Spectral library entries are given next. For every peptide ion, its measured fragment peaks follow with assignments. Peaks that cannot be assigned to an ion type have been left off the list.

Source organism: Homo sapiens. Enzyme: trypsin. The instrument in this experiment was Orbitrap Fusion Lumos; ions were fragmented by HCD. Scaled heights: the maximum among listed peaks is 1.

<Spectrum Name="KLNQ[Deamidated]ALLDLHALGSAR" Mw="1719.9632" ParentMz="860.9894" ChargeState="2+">
<productMz>175.12 185.13 228.13 242.19 244.09 315.13 333.19 338.22 339.20 356.23 357.18 390.21 428.21 457.28 467.26 485.27 503.29 528.31 538.30 539.28 556.31 574.33 641.40 669.39 711.39 731.89 740.40 754.48 782.48 796.94 824.47 851.98 852.48 897.51 939.50 1010.59 1052.58 1147.65 1165.67 1218.68 1236.70 1331.76 1347.74 1365.75 1462.77 1479.79 1592.87</productMz>
<ab>0.162 0.059 0.079 0.059 0.145 0.144 0.056 0.050 0.081 0.112 0.052 0.242 0.142 0.051 0.056 0.056 0.212 0.081 0.087 0.097 0.127 0.389 0.090 0.190 0.550 0.051 0.304 0.052 0.186 0.227 0.868 0.238 0.458 0.275 0.934 0.070 1.000 0.114 0.844 0.112 0.716 0.059 0.051 0.283 0.067 0.382 0.128</ab>
<ion>"y(1)" "internal-AL" "internal-LN" "b(2)" "internal-NQ[Deamidated]" "internal-NQ[Deamidated]A" "y(3)" "b(3)-18" "b(3)-17" "b(3)" "internal-LNQ[Deamidated]" "y(4)" "internal-LNQ[Deamidated]A" "a(4)" "b(4)-18" "b(4)" "y(5)" "a(5)" "b(5)-18" "b(5)-17" "b(5)" "y(6)" "a(6)" "b(6)" "y(7)" "y(14)-17^2+" "y(14)^2+" "a(7)" "b(7)" "y(15)^2+" "y(8)" "precursor-18^2+" "precursor-17^2+" "b(8)" "y(9)" "b(9)" "y(10)" "b(10)" "y(11)" "b(11)" "y(12)" "b(12)" "y(13)-18" "y(13)" "y(14)-17" "y(14)" "y(15)"</ion>
</Spectrum>
P(correct): 0.99